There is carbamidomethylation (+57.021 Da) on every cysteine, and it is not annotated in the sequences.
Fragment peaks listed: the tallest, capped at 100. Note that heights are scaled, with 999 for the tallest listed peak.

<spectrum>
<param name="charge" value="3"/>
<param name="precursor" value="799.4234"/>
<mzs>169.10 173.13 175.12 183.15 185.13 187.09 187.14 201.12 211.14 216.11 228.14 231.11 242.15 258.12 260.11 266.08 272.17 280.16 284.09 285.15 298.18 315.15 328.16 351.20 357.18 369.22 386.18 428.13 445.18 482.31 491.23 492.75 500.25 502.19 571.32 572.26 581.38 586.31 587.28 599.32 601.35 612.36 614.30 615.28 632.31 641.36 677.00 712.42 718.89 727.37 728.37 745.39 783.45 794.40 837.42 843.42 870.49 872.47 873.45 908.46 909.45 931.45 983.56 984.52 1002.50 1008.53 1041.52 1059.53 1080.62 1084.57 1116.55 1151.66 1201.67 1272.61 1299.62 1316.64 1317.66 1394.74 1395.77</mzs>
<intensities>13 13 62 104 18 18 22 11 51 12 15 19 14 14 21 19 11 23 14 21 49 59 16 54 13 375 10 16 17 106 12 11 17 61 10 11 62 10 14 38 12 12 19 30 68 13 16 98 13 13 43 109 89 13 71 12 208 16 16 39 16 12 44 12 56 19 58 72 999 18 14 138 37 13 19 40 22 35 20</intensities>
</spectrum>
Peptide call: QFDAGILWAGWAPISAMVIPPR
How sure: firm
Next best: -
Formula: C114H170N28O27S | Theoretical neutral mass: 2395.2511 Da | Explained intensity: 80% | Bond coverage: 16 of 21 | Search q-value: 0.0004 | Protein match: DOMON domain-containing protein (NEMVEDRAFT_v1g93717, A7RU62) | Precursor neutral mass: 2395.248 Da | Order taken from the database: Q1-I6
Marked peaks: [(1080.62, "y10"), (369.22, "y3"), (870.49, "y8"), (1151.66, "y11"), (745.39, "b7"), (482.31, "y4"), (183.15, "internal PI-CO"), (712.42, "y6"), (783.45, "y7"), (1059.53, "b10"), (632.31, "b6"), (581.38, "y5"), (175.12, "y1"), (502.19, "b5-NH3"), (315.15, "internal WAG"), (1041.52, "b10-H2O"), (1002.50, "b9"), (211.14, "internal PI"), (298.18, "internal PIS"), (983.56, "y9"), (1316.64, "b12"), (599.32, "internal PISAMV"), (1394.74, "y13"), (615.28, "b6-NH3"), (280.16, "internal PIS-H2O"), (1299.62, "b12-NH3"), (500.25, "internal PISAM"), (445.18, "b4-NH3"), (258.12, "b2-H2O"), (242.15, "internal AGI"), (169.10, "internal AP"), (173.13, "internal IS-CO"), (727.37, "b7-H2O"), (357.18, "internal DAGI"), (931.45, "b8"), (201.12, "internal IS"), (272.17, "y2"), (386.18, "internal AGWA")]

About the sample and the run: Material from Nematostella vectensis was analysed. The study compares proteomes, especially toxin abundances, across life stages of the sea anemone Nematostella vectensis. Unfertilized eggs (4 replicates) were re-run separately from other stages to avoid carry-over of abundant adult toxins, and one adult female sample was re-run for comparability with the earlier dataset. Digested with trypsin. The measurements were made on Q Exactive. Fragments with a clear isotope pattern were recalculated as singly charged ions.